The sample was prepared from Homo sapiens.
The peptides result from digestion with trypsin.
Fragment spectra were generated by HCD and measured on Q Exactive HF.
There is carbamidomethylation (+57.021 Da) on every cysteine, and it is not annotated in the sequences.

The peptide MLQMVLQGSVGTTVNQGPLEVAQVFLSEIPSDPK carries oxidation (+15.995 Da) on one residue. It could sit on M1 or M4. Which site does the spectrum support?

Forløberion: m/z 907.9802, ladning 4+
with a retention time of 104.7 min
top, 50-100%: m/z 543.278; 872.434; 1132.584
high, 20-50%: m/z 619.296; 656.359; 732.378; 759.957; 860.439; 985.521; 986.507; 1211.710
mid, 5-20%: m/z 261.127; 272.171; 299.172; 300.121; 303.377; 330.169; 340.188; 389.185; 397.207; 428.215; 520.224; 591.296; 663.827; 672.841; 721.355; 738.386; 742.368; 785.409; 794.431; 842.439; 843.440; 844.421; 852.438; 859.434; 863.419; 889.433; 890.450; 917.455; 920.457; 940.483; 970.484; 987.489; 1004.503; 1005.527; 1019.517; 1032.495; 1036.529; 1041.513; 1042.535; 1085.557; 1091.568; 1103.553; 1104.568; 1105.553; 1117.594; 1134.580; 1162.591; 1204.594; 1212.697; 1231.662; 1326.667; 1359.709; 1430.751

b(2) at 261.127 and b(3) at 389.185 can be explained by M1 but not by M4. Modified at M1: M[+15.9949]LQMVLQGSVGTTVNQGPLEVAQVFLSEIPSDPK.

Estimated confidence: probable
Assigned peaks:
b(2): 261.127
int. LQG: 299.172
int. PSD: 300.121
int. PLE: 340.188
b(3): 389.185
int. GPLE: 397.207
y(4)-H2O: 428.215
b(4): 520.224
y(5): 543.278
a(5): 591.296
b(5): 619.296
y(6): 656.359
b(6): 732.378
y(7): 785.409
b(7)-H2O: 842.439
b(7): 860.439
y(8): 872.434
b(8): 917.455
y(9): 985.521
b(9): 1004.503
b(10)-H2O: 1085.557
b(10): 1103.553
y(10): 1132.584
y(11): 1231.662
y(12): 1359.709
y(13): 1430.751